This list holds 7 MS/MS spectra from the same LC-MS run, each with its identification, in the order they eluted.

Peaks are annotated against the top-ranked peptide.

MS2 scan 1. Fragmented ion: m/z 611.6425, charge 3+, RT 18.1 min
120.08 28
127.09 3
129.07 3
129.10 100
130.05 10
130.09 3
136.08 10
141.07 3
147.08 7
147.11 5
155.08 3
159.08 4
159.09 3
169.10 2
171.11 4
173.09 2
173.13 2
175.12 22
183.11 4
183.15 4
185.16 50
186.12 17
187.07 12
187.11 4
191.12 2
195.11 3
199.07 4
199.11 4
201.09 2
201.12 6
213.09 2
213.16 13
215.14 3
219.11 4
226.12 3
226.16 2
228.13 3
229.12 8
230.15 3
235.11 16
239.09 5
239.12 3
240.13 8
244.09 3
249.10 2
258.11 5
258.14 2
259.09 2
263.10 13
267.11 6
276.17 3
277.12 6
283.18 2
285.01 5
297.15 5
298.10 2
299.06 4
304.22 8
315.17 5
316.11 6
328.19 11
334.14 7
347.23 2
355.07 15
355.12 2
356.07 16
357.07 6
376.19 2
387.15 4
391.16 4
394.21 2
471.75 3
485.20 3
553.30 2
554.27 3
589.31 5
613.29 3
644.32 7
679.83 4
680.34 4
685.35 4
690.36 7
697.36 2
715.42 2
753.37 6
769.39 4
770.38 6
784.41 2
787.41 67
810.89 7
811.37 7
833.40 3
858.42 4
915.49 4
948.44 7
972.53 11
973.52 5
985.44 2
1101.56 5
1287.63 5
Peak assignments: 787.41 y7; 185.16 a2; 120.08 imm. F; 175.12 y1; 213.16 b2; 972.53 y9; 328.19 b3; 810.89 y15^2; 334.14 internal DFA; 690.36 y6; 644.32 y12^2; 753.37 y14^2; 770.38 y7-NH3; 316.11 internal GEE; 589.31 y5; 258.11 internal AGE; 1101.56 y10; 297.15 internal EGK-H2O; 1287.63 y12; 315.17 internal EGK; 680.34 y13^2 13C; 769.39 y7-H2O; 679.83 y13^2; 915.49 y8; 391.16 internal DFAG; 387.15 internal AGEE; 858.42 y16-H2O^2; 485.20 internal PTGND; 613.29 internal PTGNDK; 298.10 internal GEE-H2O; 394.21 y7^2; 283.18 internal GKP; 376.19 internal LDF
Sequence: VLDFAGEEGKPTGNDKR
Confidence: very strong
PTMs: none; Mass error: -0.4 ppm; Explained intensity: 43%; Cleavages seen: 11 of 16; Specificity: one end was not made by the enzyme

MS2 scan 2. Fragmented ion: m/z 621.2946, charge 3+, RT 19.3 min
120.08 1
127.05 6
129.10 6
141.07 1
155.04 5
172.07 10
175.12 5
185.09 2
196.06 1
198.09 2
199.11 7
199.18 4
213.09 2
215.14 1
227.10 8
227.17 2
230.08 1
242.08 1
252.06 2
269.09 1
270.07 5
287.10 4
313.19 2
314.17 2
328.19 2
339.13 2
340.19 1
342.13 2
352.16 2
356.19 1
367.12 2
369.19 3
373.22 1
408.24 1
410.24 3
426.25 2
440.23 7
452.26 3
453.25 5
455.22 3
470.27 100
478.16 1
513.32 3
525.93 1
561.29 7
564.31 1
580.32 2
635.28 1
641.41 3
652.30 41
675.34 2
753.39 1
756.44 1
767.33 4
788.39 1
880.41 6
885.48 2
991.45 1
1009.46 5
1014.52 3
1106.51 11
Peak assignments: 470.27 y4; 652.30 internal PDRPAD; 172.07 b2; 227.10 internal PE; 440.23 internal DRPA; 199.11 internal PT; 561.29 y10^2; 155.04 b2-NH3; 175.12 y1; 270.07 b3-NH3; 453.25 y4-NH3; 287.10 b3; 369.19 internal PDR; 455.22 internal DPEL; 452.26 y4-H2O; 342.13 internal DPE; 185.09 internal DP-CO; 213.09 internal DP; 675.34 y12^2; 367.12 b4-NH3; 753.39 y7; 788.39 y14^2; 356.19 y3-NH3; 373.22 y3; 269.09 b3-H2O; 340.19 internal PEL; 230.08 internal ND; 525.93 y14^3
Sequence: GNDPELDPDRPADPPTR
Confidence: very strong
PTMs: none; Mass error: +0.9 ppm; Explained intensity: 73%; Cleavages seen: 8 of 16; Specificity: one end was not made by the enzyme

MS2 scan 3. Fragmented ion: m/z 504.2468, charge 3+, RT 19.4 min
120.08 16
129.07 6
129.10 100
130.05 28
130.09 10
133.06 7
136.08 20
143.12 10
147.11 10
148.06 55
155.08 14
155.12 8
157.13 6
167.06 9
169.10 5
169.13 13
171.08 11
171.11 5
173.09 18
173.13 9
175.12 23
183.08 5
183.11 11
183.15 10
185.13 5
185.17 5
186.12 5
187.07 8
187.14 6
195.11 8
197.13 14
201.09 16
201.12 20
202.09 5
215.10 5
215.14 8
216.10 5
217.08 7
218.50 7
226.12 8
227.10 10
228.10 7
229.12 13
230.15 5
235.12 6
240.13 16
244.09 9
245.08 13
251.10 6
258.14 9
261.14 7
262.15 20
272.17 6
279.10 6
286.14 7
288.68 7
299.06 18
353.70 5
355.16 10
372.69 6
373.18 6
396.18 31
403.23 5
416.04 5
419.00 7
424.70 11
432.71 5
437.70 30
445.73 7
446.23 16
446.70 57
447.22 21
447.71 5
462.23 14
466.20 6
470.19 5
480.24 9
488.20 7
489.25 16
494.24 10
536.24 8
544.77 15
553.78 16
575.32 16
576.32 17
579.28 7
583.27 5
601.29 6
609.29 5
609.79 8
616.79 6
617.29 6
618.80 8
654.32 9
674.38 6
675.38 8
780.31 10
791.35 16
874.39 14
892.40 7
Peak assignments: 446.70 b9^2; 148.06 y1; 396.18 b8^2; 437.70 b9-H2O^2; 130.05 y1-H2O; 791.35 b8; 240.13 internal SGL-H2O; 544.77 b11-H2O^2; 874.39 b9-H2O; 494.24 b10-H2O^2; 258.14 internal SGL; 579.28 b6; 892.40 b9; 261.14 y2; 616.79 b13-H2O^2; 617.29 b13-H2O^2 13C
Sequence: HGRGNGPDTITSGLE
Confidence: strong
PTMs: none; Mass error: +0.9 ppm; Explained intensity: 26%; Cleavages seen: 5 of 14; Specificity: one end was not made by the enzyme

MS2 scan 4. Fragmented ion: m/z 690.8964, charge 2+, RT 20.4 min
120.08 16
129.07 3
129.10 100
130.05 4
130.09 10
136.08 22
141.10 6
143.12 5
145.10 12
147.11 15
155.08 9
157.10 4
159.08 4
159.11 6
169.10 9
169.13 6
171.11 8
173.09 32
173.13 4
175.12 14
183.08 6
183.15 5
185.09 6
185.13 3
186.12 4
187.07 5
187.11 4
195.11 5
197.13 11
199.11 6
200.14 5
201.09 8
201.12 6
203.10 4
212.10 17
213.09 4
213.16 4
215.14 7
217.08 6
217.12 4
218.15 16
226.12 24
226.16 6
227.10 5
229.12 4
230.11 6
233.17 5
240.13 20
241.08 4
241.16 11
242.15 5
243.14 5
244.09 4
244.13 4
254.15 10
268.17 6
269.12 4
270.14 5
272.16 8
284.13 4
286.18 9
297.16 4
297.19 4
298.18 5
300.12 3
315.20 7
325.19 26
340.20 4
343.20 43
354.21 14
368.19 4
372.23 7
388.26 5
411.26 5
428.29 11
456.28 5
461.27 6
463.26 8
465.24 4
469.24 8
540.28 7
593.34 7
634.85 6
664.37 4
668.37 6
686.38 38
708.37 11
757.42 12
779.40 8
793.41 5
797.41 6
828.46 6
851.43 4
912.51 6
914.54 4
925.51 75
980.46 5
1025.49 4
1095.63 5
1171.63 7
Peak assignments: 129.10 y1-H2O; 925.51 y9; 343.20 b4; 686.38 y6; 173.09 b2; 325.19 b4-H2O; 240.13 internal PAA; 218.15 y2; 147.11 y1; 757.42 y7; 145.10 a2; 428.29 a5; 130.09 y1-NH3; 286.18 b3; 155.08 b2-H2O; 469.24 internal PQKD; 463.26 y9^2; 315.20 a4; 593.34 internal PAAPQK; 540.28 internal PQKDA; 461.27 y4; 268.17 b3-H2O; 828.46 y8; 201.12 y2-NH3; 668.37 y6-H2O; 242.15 internal ALG; 456.28 b5; 1095.63 y11; 200.14 y2-H2O; 465.24 internal PAAPQ; 297.16 internal APQ; 368.19 internal AAPQ
Sequence: TALGIPAAPQKDAK
Confidence: very strong
PTMs: none; Mass error: +0.7 ppm; Explained intensity: 54%; Cleavages seen: 10 of 13; Specificity: one end was not made by the enzyme

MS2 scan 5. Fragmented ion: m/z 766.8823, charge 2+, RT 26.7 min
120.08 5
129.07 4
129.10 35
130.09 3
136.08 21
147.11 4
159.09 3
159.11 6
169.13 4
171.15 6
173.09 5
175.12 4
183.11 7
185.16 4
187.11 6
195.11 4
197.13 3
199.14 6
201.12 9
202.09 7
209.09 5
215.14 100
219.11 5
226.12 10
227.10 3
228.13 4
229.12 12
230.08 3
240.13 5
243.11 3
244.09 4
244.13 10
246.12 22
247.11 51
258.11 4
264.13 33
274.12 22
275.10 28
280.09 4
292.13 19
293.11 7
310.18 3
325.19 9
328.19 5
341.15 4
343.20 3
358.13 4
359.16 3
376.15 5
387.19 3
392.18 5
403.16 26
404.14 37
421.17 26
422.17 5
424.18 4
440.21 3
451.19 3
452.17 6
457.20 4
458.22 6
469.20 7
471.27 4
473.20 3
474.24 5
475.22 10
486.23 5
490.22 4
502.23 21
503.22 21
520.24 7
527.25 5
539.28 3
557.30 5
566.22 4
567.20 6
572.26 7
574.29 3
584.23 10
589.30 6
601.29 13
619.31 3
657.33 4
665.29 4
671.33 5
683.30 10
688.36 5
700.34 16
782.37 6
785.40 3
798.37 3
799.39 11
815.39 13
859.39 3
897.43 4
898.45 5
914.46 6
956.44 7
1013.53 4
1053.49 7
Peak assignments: 215.14 y2; 404.14 b3-NH3; 264.13 a2; 275.10 b2-NH3; 403.16 b3-H2O; 421.17 b3; 274.12 b2-H2O; 136.08 imm. Y; 503.22 b4-NH3; 502.23 b4-H2O; 292.13 b2; 815.39 y7; 229.12 internal EV; 244.13 internal DK; 226.12 internal QP; 201.12 internal EV-CO; 325.19 y3-H2O; 520.24 b4; 572.26 y5; 171.15 internal VV-CO; 914.46 y8; 199.14 internal VV; 392.18 internal YEV; 328.19 internal EVV; 486.23 internal KDNQ; 897.43 y8-NH3; 1013.53 y9; 310.18 internal EVV-H2O; 359.16 internal DKD; 230.08 internal DN; 798.37 y7-NH3; 619.31 b5; 473.20 internal DKDN; 243.11 internal NQ; 440.21 y4-NH3; 343.20 y3; 197.13 y2-H2O
Sequence: QYEVVVDKDNQPV
Confidence: very strong
PTMs: none; Mass error: -1.2 ppm; Explained intensity: 54%; Cleavages seen: 8 of 12; Specificity: one end was not made by the enzyme

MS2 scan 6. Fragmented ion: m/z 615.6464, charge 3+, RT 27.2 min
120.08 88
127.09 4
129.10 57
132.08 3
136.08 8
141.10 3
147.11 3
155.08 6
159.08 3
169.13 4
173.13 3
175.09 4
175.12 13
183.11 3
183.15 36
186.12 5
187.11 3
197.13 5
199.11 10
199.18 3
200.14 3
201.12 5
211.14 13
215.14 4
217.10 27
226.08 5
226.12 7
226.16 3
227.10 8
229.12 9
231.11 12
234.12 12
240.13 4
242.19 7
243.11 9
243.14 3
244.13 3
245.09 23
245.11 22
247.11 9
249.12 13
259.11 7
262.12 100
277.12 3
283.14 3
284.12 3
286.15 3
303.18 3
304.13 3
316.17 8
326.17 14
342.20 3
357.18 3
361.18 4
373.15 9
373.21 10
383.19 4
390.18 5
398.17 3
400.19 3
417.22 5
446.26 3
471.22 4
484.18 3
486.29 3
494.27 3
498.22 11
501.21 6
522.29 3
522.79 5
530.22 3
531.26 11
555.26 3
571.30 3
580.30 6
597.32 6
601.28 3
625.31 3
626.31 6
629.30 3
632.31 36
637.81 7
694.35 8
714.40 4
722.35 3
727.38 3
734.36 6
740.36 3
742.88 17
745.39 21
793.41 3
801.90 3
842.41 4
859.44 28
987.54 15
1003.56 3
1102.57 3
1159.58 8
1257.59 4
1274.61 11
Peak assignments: 262.12 b2; 120.08 imm. F; 632.31 y5; 183.15 internal PL-CO; 859.44 y7; 245.09 b2-NH3; 745.39 y6; 742.88 y13^2; 987.54 y8; 326.17 internal PLD; 175.12 y1; 211.14 internal PL; 234.12 a2; 531.26 y4; 1274.61 y11; 498.22 internal PLDGD; 229.12 internal LD; 243.11 internal NQ; 1159.58 y10; 694.35 y12^2; 637.81 y11^2; 734.36 y13-NH3^2; 580.30 y10^2; 626.31 internal PLDGDK; 417.22 y3; 201.12 internal LD-CO; 197.13 internal VP; 361.18 b3; 215.14 internal IT; 842.41 y7-NH3; 383.19 internal PLDG; 169.13 internal VP-CO; 1257.59 y11-NH3; 303.18 y2; 494.27 y8^2; 629.30 y11-NH3^2; 286.15 y2-NH3; 400.19 y3-NH3; 244.13 internal DK; 727.38 y6-H2O; 1102.57 y9
Sequence: FNVPLDGDKNITNNQR
Confidence: very strong
PTMs: none; Mass error: -0.2 ppm; Explained intensity: 61%; Cleavages seen: 14 of 15; Specificity: one end was not made by the enzyme

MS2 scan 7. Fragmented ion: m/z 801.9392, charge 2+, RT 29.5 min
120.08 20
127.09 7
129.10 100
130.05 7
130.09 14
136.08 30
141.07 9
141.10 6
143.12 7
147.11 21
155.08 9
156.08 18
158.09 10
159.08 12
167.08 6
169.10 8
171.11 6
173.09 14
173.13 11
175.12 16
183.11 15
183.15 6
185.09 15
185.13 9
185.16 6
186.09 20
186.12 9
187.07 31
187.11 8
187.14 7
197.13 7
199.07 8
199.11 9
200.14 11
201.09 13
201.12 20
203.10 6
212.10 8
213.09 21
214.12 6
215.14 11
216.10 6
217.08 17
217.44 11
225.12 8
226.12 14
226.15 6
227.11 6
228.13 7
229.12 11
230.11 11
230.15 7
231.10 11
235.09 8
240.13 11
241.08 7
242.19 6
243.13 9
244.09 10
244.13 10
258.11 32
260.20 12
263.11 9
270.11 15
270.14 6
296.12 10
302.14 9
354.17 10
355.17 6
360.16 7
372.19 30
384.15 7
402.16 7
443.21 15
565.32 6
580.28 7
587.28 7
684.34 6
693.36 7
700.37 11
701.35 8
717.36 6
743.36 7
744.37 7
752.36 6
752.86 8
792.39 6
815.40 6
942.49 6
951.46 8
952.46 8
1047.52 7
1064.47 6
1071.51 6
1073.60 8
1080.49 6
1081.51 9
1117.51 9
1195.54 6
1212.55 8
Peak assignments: 129.10 y1-H2O; 147.11 y1; 186.09 b2; 130.09 y1-NH3; 260.20 y2; 700.37 b7; 158.09 a2; 1117.51 b11; 384.15 b4-H2O; 587.28 b6; 402.16 b4; 815.40 b8; 242.19 y2-H2O
Sequence: NADTKGLDTSNLIIK
Confidence: strong
PTMs: none; Mass error: +0.9 ppm; Explained intensity: 20%; Cleavages seen: 8 of 14; Specificity: one end was not made by the enzyme

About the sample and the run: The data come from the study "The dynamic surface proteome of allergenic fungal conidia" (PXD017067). Recorded for this sample: organism: Alternaria alternata; material: resting conidia. Cleaved with trypsin. Note that the instrument was Q Exactive.